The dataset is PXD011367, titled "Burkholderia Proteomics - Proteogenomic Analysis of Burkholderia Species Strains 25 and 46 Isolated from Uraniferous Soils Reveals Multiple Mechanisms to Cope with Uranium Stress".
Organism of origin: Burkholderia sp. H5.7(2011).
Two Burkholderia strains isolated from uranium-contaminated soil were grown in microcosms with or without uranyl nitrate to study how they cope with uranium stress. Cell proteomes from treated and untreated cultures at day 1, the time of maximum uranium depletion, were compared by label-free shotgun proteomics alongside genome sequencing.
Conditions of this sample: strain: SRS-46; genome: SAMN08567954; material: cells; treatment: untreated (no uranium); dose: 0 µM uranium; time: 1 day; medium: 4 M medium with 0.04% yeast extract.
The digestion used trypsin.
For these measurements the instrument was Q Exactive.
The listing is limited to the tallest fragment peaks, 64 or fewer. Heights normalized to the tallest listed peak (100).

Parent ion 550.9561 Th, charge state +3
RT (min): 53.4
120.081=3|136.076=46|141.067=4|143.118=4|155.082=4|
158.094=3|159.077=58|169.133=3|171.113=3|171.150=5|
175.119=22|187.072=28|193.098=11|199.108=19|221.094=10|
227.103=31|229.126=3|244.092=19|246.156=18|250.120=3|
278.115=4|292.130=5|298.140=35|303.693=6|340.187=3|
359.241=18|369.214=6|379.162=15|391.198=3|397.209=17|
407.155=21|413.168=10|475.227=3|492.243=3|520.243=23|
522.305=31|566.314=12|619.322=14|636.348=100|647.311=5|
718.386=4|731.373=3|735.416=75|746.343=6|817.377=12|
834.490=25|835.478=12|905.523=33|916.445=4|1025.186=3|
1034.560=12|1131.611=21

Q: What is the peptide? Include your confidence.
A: {"DAGYLPEAVVNYLAR": "confident"}

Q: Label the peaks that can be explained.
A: 636.348 y5 | 735.416 y6 | 159.077 a2 | 136.076 imm Y | 298.140 int PEA | 905.523 y8 | 227.103 int PE | 522.305 y4 | 187.072 b2 | 834.490 y7 | 520.243 b5 | 175.119 y1 | 407.155 b4 | 1131.611 y10 | 244.092 b3 | 199.108 int PE-CO | 359.241 y3 | 246.156 y2 | 397.209 int PEAV | 379.162 a4 | 619.322 y5-NH3 | 566.314 y10++ | 1034.560 y9 | 817.377 b8 | 193.098 int GY-CO | 221.094 int GY | 746.343 b7 | 292.130 int AGY | 916.445 b9 | 143.118 int AV-CO | 718.386 y6-NH3 | 278.115 int NY | 391.198 int NYL | 340.187 int LPE | 492.243 a5 | 250.120 int NY-CO | 171.113 int AV | 229.126 y2-NH3 | 158.094 y1-NH3

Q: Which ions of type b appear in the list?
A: b2, b3, b4, b5, b7, b8 and b9.